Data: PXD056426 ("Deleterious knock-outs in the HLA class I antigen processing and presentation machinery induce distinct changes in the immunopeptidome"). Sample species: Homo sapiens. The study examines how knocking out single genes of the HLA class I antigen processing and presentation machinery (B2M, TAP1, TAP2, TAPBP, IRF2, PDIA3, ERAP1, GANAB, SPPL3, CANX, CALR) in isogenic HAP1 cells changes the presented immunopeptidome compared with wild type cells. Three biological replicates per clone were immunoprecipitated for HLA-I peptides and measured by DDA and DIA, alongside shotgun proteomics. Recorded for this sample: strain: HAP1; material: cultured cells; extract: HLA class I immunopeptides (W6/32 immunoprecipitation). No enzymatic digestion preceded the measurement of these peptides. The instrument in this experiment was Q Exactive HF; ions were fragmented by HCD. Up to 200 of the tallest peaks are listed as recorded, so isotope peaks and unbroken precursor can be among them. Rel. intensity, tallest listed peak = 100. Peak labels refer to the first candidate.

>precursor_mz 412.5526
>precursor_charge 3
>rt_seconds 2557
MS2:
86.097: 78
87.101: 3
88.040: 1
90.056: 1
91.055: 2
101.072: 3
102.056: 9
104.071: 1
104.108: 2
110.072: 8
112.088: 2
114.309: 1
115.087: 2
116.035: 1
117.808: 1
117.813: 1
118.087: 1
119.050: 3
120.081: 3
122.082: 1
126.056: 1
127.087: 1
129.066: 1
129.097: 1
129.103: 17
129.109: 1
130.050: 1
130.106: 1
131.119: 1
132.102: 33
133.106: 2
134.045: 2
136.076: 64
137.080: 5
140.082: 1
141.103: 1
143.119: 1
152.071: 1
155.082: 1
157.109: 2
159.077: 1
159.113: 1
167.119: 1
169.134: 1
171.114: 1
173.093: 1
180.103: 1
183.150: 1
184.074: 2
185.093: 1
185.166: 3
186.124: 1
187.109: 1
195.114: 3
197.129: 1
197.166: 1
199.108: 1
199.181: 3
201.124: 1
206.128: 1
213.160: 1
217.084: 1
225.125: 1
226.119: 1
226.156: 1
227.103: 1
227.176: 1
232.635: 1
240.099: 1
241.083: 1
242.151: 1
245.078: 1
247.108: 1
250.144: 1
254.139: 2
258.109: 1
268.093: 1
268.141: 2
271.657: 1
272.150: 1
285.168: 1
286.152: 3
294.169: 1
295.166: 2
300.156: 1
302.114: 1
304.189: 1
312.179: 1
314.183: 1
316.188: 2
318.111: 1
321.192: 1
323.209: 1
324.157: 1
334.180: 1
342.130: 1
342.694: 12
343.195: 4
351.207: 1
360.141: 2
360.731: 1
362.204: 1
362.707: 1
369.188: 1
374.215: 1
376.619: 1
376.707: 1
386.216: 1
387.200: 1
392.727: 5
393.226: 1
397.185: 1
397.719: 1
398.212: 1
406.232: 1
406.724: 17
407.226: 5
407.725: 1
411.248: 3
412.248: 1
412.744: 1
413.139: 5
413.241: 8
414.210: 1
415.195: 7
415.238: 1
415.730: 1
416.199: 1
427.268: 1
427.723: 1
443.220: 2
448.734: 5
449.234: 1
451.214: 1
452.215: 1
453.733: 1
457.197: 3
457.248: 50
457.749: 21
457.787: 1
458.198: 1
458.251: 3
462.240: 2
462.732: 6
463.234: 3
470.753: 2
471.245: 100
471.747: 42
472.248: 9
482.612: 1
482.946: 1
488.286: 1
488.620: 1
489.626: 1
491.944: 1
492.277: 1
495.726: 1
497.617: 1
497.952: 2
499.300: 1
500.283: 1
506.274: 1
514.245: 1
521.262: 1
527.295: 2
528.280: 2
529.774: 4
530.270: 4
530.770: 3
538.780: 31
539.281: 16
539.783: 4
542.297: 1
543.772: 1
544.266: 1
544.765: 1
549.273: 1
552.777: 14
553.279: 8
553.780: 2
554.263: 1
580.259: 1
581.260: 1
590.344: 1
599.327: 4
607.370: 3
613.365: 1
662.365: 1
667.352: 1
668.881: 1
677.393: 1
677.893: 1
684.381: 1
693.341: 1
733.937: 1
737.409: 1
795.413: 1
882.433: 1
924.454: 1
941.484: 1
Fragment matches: 132.102 y1 +L, 295.166 y2 +Y, 286.152 b2 +RE, 415.195 b3 +E, 528.280 b4 +I, 684.381 b5 +R, 342.694 b5(2+), 406.724 b6(2+) +Q, 941.484 b7 +E, 471.245 b7(2+), 552.777 b8(2+) +Y, 268.141 b2-H2O, 397.185 b3-H2O, 667.352 b5-NH3, 334.180 b5-NH3(2+), 795.413 b6-NH3, 397.719 b6-H2O(2+), 398.212 b6-NH3(2+), 924.454 b7-NH3, 462.240 b7-H2O(2+), 462.732 b7-NH3(2+), 543.772 b8-H2O(2+), 544.266 b8-NH3(2+), 387.200 a3, 500.283 a4, 240.099 internal QE-H2O, 258.109 internal QE, 285.168 internal RQ, 414.210 internal RQE, 527.295 internal EIRQ, 86.097 immonium L/I, 101.072 immonium Q, 102.056 immonium E, 112.088 immonium R-NH3, 136.076 immonium Y, 87.101 immonium L/I isotope, 133.106 y1 isotope, 137.080 immonium Y isotope, 343.195 b5(2+) isotope, 407.226 b6(2+) isotope, 407.725 b6(2+) 2nd isotope, 416.199 b3 isotope, 463.234 b7-NH3(2+) isotope, 471.747 b7(2+) isotope, 472.248 b7(2+) 2nd isotope, 544.765 b8-NH3(2+) isotope, 553.279 b8(2+) isotope, 553.780 b8(2+) 2nd isotope
Likeliest peptide: REEIRQEYL
Certainty: 99%
Modifications: none
Theoretical neutral mass: 1234.6306 Da
Explained intensity: 58%
Bonds covered: 7 of 8
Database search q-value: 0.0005
Protein's organism: Homo sapiens
Observed mass: 1234.636 Da
Order not shown by the fragments: R1-E2